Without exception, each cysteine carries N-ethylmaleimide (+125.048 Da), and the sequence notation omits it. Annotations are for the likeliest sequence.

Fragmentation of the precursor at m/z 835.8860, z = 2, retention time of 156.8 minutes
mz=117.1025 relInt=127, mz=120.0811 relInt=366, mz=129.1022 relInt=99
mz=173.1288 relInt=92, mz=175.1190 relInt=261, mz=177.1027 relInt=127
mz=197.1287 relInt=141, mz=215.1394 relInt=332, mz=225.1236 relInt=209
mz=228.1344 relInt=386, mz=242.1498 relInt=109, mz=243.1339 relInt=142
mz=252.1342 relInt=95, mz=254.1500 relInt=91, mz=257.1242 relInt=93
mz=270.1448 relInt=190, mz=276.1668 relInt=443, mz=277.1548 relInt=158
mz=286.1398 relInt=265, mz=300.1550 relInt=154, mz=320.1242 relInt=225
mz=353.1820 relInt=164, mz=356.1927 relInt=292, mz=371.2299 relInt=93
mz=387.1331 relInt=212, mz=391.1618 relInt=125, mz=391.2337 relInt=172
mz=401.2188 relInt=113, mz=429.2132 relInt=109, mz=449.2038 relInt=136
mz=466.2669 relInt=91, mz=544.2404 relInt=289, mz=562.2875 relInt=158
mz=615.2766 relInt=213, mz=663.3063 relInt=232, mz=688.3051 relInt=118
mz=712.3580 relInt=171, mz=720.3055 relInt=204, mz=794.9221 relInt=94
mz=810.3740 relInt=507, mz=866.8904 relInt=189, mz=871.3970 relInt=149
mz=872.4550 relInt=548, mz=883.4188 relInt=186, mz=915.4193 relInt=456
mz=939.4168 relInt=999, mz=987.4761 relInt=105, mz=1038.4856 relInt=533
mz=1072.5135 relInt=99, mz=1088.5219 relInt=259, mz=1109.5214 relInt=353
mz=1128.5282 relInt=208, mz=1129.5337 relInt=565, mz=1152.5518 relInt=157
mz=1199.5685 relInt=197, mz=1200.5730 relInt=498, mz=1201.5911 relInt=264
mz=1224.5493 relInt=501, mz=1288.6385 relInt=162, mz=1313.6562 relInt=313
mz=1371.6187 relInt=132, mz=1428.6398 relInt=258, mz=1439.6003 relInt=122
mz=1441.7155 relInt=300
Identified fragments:
120.0811  Imm-F
175.1190  y_1
215.1394  a_2
225.1236  b_2-H2O
243.1339  b_2
276.1668  y_2
286.1398  internal DAV
300.1550  b_3
320.1242  internal GFD
391.1618  internal EFN
429.2132  b_4-H2O
544.2404  b_5-H2O
615.2766  b_6-H2O
663.3063  y_6
810.3740  y_7
939.4168  y_8
1038.4856  y_9
1109.5214  y_10
1224.5493  y_11
1371.6187  y_12
1428.6398  y_13
What it could be:
1. ELGFDAVEFNASDTR | 0.99
Calculated monoisotopic mass: 1669.7584 Da
Mass error: -0.6 ppm
Backbone bonds with an ion: 10 of 14
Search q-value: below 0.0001
Observed mass: 1669.757 Da
Order not fixed by the main ion series: E1-L2, N10-D13
Looks chimeric with: VQQLAGSIYQEFER [z=2] - b_2 228.1344, b_3 356.1927, y_6 871.3970, y_9 1128.5282, y_10 1199.5685

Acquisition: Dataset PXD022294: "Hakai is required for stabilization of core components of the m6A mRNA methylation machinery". Sampled organism(s): Drosophila melanogaster. The sample: strain: S2R+; material: cells; genotype: control knockdown (lacZ dsRNA). Enzyme: trypsin. These are HCD spectra acquired on Q Exactive Plus.